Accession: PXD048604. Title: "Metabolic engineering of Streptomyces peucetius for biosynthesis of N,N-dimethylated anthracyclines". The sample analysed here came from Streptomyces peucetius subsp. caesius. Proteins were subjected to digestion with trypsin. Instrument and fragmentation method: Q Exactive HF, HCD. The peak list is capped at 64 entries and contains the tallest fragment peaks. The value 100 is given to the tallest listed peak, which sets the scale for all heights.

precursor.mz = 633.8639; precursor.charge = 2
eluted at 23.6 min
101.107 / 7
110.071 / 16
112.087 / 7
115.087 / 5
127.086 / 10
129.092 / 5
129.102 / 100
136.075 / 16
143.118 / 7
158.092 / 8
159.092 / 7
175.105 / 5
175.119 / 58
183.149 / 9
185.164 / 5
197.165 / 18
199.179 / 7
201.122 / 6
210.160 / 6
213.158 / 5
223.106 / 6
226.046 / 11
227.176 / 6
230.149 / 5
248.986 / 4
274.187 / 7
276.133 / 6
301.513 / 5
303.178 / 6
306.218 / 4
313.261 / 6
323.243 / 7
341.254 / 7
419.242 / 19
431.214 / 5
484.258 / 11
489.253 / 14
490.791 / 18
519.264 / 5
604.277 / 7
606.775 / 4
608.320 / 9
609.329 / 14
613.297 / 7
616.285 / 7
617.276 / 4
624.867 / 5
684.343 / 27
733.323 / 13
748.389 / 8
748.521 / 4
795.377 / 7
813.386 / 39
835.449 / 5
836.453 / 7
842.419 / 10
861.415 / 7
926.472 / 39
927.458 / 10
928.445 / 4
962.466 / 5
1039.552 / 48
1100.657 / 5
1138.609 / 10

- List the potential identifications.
  KVLLEAEATHR, 0.99

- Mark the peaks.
  y1 175.12; y9 1039.55; y8 926.47; y7 813.39; y6 684.34; b8-NH3++ 419.24; Imm-H 110.07; y4 484.26; y10 1138.61; y1-NH3 158.09; Imm-R-NH3 112.09; b3 341.25; b3-H2O 323.24; y5 613.30; internal LL-CO 199.18; a1 101.11; y7-H2O 795.38; a3 313.26; b2-H2O 210.16; internal LL 227.18; internal VL 213.16; internal VL-CO 185.16; parent-H2O++ 624.87

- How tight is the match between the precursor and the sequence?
  The mass error is +3.2 ppm, as the calculated m/z is 633.8619.

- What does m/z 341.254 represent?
  Identity of m/z 341.254: b3 - the first 3 residues (KVL), charge 1+.

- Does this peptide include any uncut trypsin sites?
  The sequence shows 1: after K1.